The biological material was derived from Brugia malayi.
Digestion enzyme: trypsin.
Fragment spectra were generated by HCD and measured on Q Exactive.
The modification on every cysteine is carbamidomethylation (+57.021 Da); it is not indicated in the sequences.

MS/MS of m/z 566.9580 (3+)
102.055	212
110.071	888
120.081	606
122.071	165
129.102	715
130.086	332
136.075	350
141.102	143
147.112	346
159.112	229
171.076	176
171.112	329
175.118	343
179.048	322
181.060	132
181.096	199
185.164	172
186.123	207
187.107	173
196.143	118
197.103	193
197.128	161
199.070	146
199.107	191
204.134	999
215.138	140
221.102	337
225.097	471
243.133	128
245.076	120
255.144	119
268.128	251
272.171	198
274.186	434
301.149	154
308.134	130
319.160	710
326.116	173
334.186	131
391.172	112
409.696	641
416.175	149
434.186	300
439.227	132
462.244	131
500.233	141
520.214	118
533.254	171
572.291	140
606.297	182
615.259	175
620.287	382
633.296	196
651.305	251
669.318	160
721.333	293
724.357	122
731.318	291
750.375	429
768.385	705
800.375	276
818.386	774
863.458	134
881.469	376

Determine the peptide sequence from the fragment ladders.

The neutral mass calculated from the precursor m/z 566.9580 and charge 3+ is 1697.852 Da.

With water plus a proton (19.018) as the starting point, the y ladder from the C-terminus reads:
y1 147.112: +128.094 = K
y2 204.134: +57.022 = G
y3 319.160: +115.026 = a gap consistent with D
y4 434.186: +115.026 = D
y5 533.254: +99.068 = V
y6 620.287: +87.033 = S
y7 721.333: +101.046 = T
y8 818.386: +97.053 = P
Last y ion to MH+: 880.47 = a gap of unknown composition

Stepping through the b ions from the N-terminus, beginning from a proton (1.007):
b2 243.133: +242.126 = possibly E + L/I, or K + N
b? 669.318: +426.185 = a gap of unknown composition
b? 768.385: +99.067 = V
b? 881.469: +113.084 = L/I

These singly charged ions give only part of the sequence: <gap 242.126><gap 426.185>VLPTSVD<gap 115.026>GK. Mass does not tell L from I, so L stands for either.

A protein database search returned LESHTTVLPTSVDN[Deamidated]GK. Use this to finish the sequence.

242.126 Da is LE, whose residues add up to 242.127.
426.185 Da is SHTT, whose residues add up to 426.186.
115.026 Da is N[Deamidated], whose residues add up to 115.027.
Total: 1697.847 Da calculated, 1697.852 Da from the precursor.

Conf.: firm
Annotated peaks: 147.112 y1, 204.134 y2, 319.160 y3, 434.186 y4, 533.254 y5, 620.287 y6, 721.333 y7, 818.386 y8, 409.696 y8(2+), 243.133 b2, 669.318 b6, 768.385 b7, 881.469 b8, 129.102 y1-H2O, 130.086 y1-NH3, 186.123 y2-H2O, 187.107 y2-NH3, 301.149 y3-H2O, 416.175 y4-H2O, 800.375 y8-H2O, 651.305 b6-H2O, 750.375 b7-H2O, 863.458 b8-H2O, 215.138 a2, 171.112 int(PT-CO), 181.096 int(PT-H2O), 197.103 int(SH-CO), 199.107 int(PT), 225.097 int(SH), 439.227 int(HTTV), 500.233 int(PTSVD), 615.259 int(PTSVDN[Deamidated]), 102.055 immonium E, 110.071 immonium H